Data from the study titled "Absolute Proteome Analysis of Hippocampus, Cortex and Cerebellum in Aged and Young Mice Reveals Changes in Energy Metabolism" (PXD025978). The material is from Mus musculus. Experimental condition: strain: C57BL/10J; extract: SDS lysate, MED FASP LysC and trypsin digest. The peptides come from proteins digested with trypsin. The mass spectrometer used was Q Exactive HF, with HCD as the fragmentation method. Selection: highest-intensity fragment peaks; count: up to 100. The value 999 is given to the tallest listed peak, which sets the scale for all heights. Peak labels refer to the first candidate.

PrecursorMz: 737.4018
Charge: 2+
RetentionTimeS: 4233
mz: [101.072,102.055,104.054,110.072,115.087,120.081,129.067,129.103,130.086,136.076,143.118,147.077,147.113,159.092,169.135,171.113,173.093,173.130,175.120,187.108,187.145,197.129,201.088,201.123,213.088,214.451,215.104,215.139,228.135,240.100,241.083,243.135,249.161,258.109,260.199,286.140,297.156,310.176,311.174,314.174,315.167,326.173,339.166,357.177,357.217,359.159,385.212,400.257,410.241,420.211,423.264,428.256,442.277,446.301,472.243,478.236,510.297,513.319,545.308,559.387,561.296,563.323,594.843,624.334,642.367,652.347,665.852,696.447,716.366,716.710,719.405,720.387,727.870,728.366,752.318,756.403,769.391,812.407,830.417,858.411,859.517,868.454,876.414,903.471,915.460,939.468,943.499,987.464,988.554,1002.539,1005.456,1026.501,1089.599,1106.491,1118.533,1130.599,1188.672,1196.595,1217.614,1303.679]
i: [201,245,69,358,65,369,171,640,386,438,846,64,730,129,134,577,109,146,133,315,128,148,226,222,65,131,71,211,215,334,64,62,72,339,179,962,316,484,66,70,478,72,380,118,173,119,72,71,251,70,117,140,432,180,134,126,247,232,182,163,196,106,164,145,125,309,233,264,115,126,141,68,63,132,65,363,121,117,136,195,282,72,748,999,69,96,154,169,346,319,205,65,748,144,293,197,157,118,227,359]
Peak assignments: 147.113: y1; 260.199: y2; 446.301: y4; 559.387: y5; 696.447: y6; 859.517: y7; 988.554: y8; 1089.599: y9; 545.308: y9++; 1188.672: y10; 594.843: y10++; 1303.679: y11; 652.347: y11++; 171.113: b2; 286.140: b3; 385.212: b4; 129.103: y1-H2O; 130.086: y1-NH3; 1196.595: b11-H2O; 143.118: a2; 357.217: a4; 314.174: VDV internal; 102.055: E immonium; 110.072: H immonium; 136.076: Y immonium
Suggested sequence: AVDVTEYHLSVIK
Estimated confidence: very high
Other contenders: -
Molecular formula: C67H108N16O21; Protein: Synaptotagmin-12 (Syt12, Q920N7); Protein positions: 2-14